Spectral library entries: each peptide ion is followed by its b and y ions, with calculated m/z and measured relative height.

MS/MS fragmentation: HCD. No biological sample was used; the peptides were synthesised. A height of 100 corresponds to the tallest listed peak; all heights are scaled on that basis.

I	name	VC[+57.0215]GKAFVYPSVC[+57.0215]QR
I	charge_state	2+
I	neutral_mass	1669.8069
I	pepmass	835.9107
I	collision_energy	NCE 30
      mass  Rel. Int. assignment
   175.119          9         y1
   260.106         31         b2
   303.178          2         y2
   317.128          9         b3
   445.223         14         b4
   455.216          2     y7(2+)
   463.208          7         y3
   516.260         33         b5
   562.277          3         y4
   649.309          6         y5
   663.328         27         b6
   677.850          4    y11(2+)
   706.361         14    y12(2+)
   746.361        100         y6
   762.397         24         b7
   786.377         15    y13(2+)
   909.425         97         y7
   925.460         16         b8
  1008.493         56         y8
  1109.545          2        b10
  1155.562         70         y9
  1208.613          2        b11
  1226.599         75        y10
  1354.694          4        y11
  1411.715         19        y12
END

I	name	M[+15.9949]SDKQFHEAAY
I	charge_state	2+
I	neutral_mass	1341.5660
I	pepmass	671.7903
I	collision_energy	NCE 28
      mass  Rel. Int. assignment
   182.081         14         y1
   235.075          4         b2
   253.118          9         y2
   350.102          7         b3
   445.695         24     b7(2+)
   510.216         63     b8(2+)
   545.735        100     b9(2+)
   581.253         91    b10(2+)
   590.257         14         y5
   753.324          7         b6
   865.384          4         y7
   890.383         10         b7
   993.479          7         y8
  1019.425          7         b8
  1108.506          5         y9
END

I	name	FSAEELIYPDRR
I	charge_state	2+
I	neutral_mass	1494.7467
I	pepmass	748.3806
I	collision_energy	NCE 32
      mass  Rel. Int. assignment
   175.119         47         y1
   306.145          3         b3
   331.220        100         y2
   410.227          7     y6(2+)
   435.187          9         b4
   466.769         15     y7(2+)
   531.291         21     y8(2+)
   543.300         15         y4
   564.230         12         b5
   595.812          7     y9(2+)
   631.330         19    y10(2+)
   674.846         14    y11(2+)
   677.314         27         b6
   706.363         14         y5
   790.398         13         b7
   819.447          8         y6
   932.531          5         y7
   953.461          7         b8
  1061.574          4         y8
  1165.541          4        b10
  1321.642          5        b11
END

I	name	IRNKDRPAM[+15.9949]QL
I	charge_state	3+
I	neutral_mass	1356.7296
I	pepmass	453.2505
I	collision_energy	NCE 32
      mass  Rel. Int. assignment
   132.102         18         y1
   260.160          1         y2
   270.192          2         b2
   314.182          4     b5(2+)
   384.235          2         b3
   392.233         12     b6(2+)
   440.759          3     b7(2+)
   476.278         36     b8(2+)
   512.330          2         b4
   549.795        100     b9(2+)
   613.825         42    b10(2+)
   622.830          6    y10(2+)
   627.357          9         b5
END

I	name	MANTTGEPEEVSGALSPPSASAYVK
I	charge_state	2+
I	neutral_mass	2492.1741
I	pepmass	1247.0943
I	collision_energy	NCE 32
      mass  Rel. Int. assignment
   147.113          2         y1
   203.085          3         b2
   246.181          2         y2
   317.128          5         b3
   409.245          5         y3
   418.175          4         b4
   480.282          4         y4
   519.223          1         b5
   567.314          9         y5
   576.245          2         b6
   638.351          4         y6
   705.287          7         b7
   725.383          3         y7
   822.436          9         y8
   894.954          2    y18(2+)
   919.488        100         y9
  1006.520         31        y10
  1060.425          1        b10
  1119.604         10        y11
  1159.494          2        b11
  1190.642          4        y12
  1247.663         13        y13
  1334.695         18        y14
  1433.763          5        y15
  1562.806          4        y16
  1788.901         20        y18
  1974.965          2        y20
END

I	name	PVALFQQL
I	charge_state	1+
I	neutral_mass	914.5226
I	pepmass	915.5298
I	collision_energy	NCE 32
      mass  Rel. Int. assignment
   132.102          2         y1
   197.128         22         b2
   260.160         15         y2
   268.166        100         b3
   381.250         55         b4
   388.219          6         y3
   528.318         24         b5
   535.287          5         y4
   656.377         20         b6
   784.435          9         b7
END

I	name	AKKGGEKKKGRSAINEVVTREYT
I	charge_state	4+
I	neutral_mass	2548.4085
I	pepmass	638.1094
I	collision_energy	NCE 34
      mass  Rel. Int. assignment
   120.066         16         y1
   200.139         24         b2
   414.259          5     b8(2+)
   442.937          3    b13(3+)
   518.646         11    b15(3+)
   561.660         42    b16(3+)
   568.273          7         y4
   571.320          8         b6
   594.683          4    b17(3+)
   628.383          8    b12(2+)
   660.373          3    y17(3+)
   663.902          6    b13(2+)
   669.320         53         y5
   699.415          5         b7
   720.444         10    b14(2+)
   741.401         29    y20(3+)
   768.389        100         y6
   769.402         34    y13(2+)
   777.465         22    b15(2+)
   784.099         71    y21(3+)
   797.913         11    y14(2+)
   810.791          4    b22(3+)
   826.798          4    y22(3+)
   841.987         63    b16(2+)
   861.960         31    y15(2+)
   867.457         27         y7
   891.521         11    b17(2+)
   926.008         13    y16(2+)
   996.500          7         y8
  1110.543          4         y9
  1111.598          7    y20(2+)
END

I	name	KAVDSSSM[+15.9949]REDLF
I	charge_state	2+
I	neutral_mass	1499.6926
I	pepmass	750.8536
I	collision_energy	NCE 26
      mass  Rel. Int. assignment
   166.086          5         y1
   200.139         15         b2
   279.170          6         y2
   299.208         22         b3
   414.235         49         b4
   489.737          3     b9(2+)
   501.267          4         b5
   554.259         11    b10(2+)
   611.772         87    b11(2+)
   651.288          5    y11(2+)
   668.314        100    b12(2+)
   679.341          3         y5
   826.376          4         y6
   913.408          7         y7
  1000.440         12         y8
  1087.472         33         y9
  1202.499         24        y10
  1301.568         16        y11
  1372.605         20        y12
END

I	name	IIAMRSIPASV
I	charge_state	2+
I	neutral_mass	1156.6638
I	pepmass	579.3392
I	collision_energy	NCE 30
      mass  Rel. Int. assignment
   118.086         10         y1
   205.118         24         y2
   227.175         54         b2
   298.213          3         b3
   373.208         22         y4
   441.765          2     b8(2+)
   466.255          4     y9(2+)
   672.386          2         b6
   785.470         29         b7
   860.466          3         y8
   931.503        100         y9
   953.560         21         b9
  1040.592          7        b10
  1044.587          7        y10
END

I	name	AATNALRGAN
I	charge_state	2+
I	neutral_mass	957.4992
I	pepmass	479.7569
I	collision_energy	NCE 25
      mass  Rel. Int. assignment
   133.061         73         y1
   143.081         51         b2
   204.098          5         y2
   244.129         33         b3
   261.119         13         y3
   301.174          2     y6(2+)
   358.172          8         b4
   378.212          6     b8(2+)
   408.720        100     y8(2+)
   413.730          7     b9(2+)
   417.220         42         y4
   429.209         23         b5
   444.238         12     y9(2+)
   530.305         89         y5
   542.293          3         b6
   601.342         67         y6
   698.394         19         b7
   715.385         61         y7
   755.416          5         b8
   816.432         51         y8
   826.453         30         b9
   887.469          4         y9
END

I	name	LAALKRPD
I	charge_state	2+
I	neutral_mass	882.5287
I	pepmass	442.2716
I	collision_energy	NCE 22
      mass  Rel. Int. assignment
   185.128         32         b2
   231.098          9         y2
   256.166         25         b3
   314.692          3     y5(2+)
   327.227          2     b6(2+)
   350.211        100     y6(2+)
   369.250          7         b4
   375.753          1     b7(2+)
   385.730         68     y7(2+)
   387.199         13         y3
   497.345          1         b5
   515.294         37         y4
   628.378         24         y5
   653.446          8         b6
   699.415         48         y6
   770.452          7         y7
END

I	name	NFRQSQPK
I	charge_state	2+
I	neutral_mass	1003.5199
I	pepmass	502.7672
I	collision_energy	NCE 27
      mass  Rel. Int. assignment
   147.113          6         y1
   244.166         79         y2
   262.119          3         b2
   381.188          5     b6(2+)
   418.220          3         b3
   429.714          2     b7(2+)
   445.746          5     y7(2+)
   546.278          3         b4
   587.315          3         y5
   633.310          7         b5
   743.416          3         y6
   761.369        100         b6
END

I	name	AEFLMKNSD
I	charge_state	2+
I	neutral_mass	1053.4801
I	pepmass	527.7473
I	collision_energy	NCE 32
      mass  Rel. Int. assignment
   134.045          9         y1
   201.087        100         b2
   221.077          8         y2
   335.120         10         y3
   348.155         37         b3
   354.173          5     y6(2+)
   461.229         10     b8(2+)
   463.215         51         y4
   594.255         76         y5
   707.339         39         y6
   834.418          6         b7
   854.408         34         y7
END

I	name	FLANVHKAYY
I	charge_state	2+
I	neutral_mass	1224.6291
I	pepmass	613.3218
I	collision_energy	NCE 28
      mass  Rel. Int. assignment
   182.081        100         y1
   261.160         59         b2
   332.197         13         b3
   345.145         23         y2
   441.253         13     b8(2+)
   446.240          7         b4
   447.727         10     y7(2+)
   483.246         48     y8(2+)
   522.785         40     b9(2+)
   539.788         29     y9(2+)
   544.277         21         y4
   681.336         45         y5
   780.404         13         y6
   810.462         10         b7
   881.499         22         b8
   894.447         20         y7
   965.484         77         y8
  1078.568          5         y9
END